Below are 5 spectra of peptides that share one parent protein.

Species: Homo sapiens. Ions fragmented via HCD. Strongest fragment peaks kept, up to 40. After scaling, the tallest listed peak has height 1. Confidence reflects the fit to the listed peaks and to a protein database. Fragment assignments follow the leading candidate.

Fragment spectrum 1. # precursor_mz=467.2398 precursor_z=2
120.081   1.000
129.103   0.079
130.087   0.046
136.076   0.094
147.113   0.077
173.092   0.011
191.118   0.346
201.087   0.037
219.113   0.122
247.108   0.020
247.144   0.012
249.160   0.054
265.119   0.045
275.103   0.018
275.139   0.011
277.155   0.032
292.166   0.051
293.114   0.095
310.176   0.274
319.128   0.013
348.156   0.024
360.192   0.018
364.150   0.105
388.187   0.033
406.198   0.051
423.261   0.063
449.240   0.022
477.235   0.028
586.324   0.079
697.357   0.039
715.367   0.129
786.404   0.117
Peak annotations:
m/z 120.08: imm. F
m/z 129.10: y1-H2O
m/z 130.09: y1-NH3
m/z 136.08: imm. Y
m/z 147.11: y1
m/z 173.09: int AE-CO
m/z 191.12: a2
m/z 201.09: int AE
m/z 219.11: b2
m/z 249.16: int YI-CO
m/z 265.12: int EY-CO
m/z 275.10: int EY-H2O
m/z 277.16: int YI
m/z 292.17: y2-H2O
m/z 293.11: int EY
m/z 310.18: y2
m/z 348.16: b3
m/z 364.15: int AEY
m/z 388.19: int EYI-H2O
m/z 406.20: int EYI
m/z 423.26: y3
m/z 477.24: int AEYI
m/z 586.32: y4
m/z 697.36: y5-H2O
m/z 715.37: y5
m/z 786.40: y6
Proposed peptides:
- FAEYIYK 99%

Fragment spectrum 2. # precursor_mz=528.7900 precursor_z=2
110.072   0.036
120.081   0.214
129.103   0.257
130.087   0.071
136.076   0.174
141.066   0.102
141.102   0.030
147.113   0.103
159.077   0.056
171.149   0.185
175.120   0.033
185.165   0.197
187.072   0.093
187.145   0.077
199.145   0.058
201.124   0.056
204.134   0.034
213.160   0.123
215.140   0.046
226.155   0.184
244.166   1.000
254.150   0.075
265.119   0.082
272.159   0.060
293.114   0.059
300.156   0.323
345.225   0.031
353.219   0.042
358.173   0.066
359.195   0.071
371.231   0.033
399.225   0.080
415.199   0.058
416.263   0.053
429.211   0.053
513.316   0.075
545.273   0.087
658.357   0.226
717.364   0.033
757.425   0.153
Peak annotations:
m/z 129.10: y1-H2O
m/z 130.09: y1-NH3
m/z 147.11: y1
m/z 159.08: a2
m/z 185.17: int IV-CO
m/z 187.07: b2
m/z 213.16: int IV
m/z 226.16: y2-H2O
m/z 244.17: y2
m/z 272.16: a3
m/z 300.16: b3
m/z 359.20: y3
m/z 371.23: a4
m/z 399.23: b4
m/z 415.20: int IWD
m/z 545.27: y4
m/z 658.36: y5
m/z 757.43: y6
Proposed peptides:
- ADIVIWDPK 99%

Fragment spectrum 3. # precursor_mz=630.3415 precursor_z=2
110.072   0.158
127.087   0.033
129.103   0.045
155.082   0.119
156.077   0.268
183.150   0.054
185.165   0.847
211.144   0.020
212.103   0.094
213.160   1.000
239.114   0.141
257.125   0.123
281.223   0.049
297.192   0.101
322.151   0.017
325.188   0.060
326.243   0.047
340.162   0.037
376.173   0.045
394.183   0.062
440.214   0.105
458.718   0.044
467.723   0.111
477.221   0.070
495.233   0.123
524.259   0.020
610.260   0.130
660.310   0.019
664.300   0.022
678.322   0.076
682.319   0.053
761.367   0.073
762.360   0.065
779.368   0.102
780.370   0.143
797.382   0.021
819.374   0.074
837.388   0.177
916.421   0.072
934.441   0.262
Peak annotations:
m/z 110.07: imm. H
m/z 127.09: int PG-CO
m/z 155.08: int PG
m/z 156.08: y1
m/z 183.15: int LP-CO
m/z 185.17: a2
m/z 211.14: int LP
m/z 212.10: int PGG
m/z 213.16: b2
m/z 239.11: y2-H2O
m/z 257.13: y2
m/z 322.15: int THT-H2O
m/z 325.19: int LPGG
m/z 326.24: b3
m/z 340.16: int THT
m/z 376.17: y3-H2O
m/z 394.18: y3
m/z 440.21: int PGGID
m/z 458.72: y9-H2O 2+
m/z 467.72: y9 2+
m/z 477.22: y4-H2O
m/z 495.23: y4
m/z 610.26: y5
m/z 762.36: y7-H2O
m/z 780.37: y7
m/z 819.37: y8-H2O
m/z 837.39: y8
m/z 916.42: y9-H2O
m/z 934.44: y9
Proposed peptides:
- LVLPGGIDTHTH 99%

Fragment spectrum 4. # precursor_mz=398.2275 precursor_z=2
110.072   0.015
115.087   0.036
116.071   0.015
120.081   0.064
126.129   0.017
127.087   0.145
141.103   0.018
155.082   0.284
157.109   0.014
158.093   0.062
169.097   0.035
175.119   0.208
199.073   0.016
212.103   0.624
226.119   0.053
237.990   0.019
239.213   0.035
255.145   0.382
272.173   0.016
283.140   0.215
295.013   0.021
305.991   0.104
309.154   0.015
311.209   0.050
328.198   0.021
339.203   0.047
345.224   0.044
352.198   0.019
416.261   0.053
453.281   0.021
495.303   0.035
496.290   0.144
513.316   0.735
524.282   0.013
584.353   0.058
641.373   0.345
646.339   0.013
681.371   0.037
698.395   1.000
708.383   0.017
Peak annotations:
m/z 127.09: a2
m/z 141.10: int AP-CO
m/z 155.08: b2
m/z 157.11: y1-H2O
m/z 158.09: y1-NH3
m/z 169.10: int AP
m/z 175.12: y1
m/z 212.10: b3
m/z 226.12: int GAP
m/z 255.15: a4
m/z 283.14: b4
m/z 328.20: y3-NH3
m/z 339.20: int PAGL
m/z 345.22: y3
m/z 416.26: y4
m/z 496.29: y5-NH3
m/z 513.32: y5
m/z 584.35: y6
m/z 641.37: y7
m/z 681.37: y8-NH3
m/z 698.40: y8
Proposed peptides:
- PGGAPAGLR 99%

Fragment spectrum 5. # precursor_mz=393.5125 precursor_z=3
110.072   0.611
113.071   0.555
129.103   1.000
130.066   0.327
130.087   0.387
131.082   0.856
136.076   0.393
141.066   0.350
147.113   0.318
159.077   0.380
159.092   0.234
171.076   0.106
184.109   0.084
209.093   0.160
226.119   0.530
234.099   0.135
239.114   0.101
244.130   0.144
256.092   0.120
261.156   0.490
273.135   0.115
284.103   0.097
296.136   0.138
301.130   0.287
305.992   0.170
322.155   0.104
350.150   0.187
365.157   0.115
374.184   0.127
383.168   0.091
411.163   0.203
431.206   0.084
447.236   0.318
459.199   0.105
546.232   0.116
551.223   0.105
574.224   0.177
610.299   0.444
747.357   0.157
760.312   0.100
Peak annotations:
m/z 110.07: imm. H
m/z 129.10: y1-H2O
m/z 130.09: y1-NH3
m/z 131.08: y2 2+
m/z 136.08: imm. Y
m/z 141.07: b2-H2O
m/z 147.11: y1
m/z 159.08: b2
m/z 159.09: imm. W
m/z 239.11: int TH
m/z 244.13: y2-NH3
m/z 256.09: b3-H2O
m/z 261.16: y2
m/z 273.14: int HY-CO
m/z 296.14: int GTH
m/z 301.13: int HY
m/z 322.16: int YW-CO
m/z 350.15: int YW
m/z 374.18: y5 2+
m/z 411.16: int DGTH
m/z 447.24: y3
m/z 459.20: int GTHY
m/z 551.22: b6-H2O
m/z 610.30: y4
m/z 747.36: y5
Proposed peptides:
- GTDGTHYWNK 99%

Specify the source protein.
Dihydropyrimidinase (DPYS, Q14117).

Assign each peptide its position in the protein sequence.
PGGAPAGLR (42-50), LVLPGGIDTHTH (58-69), GTDGTHYWNK (278-287), ADIVIWDPK (401-409), FAEYIYK (468-474).

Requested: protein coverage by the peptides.
They cover 9% of the protein, 47 of its 519 residues.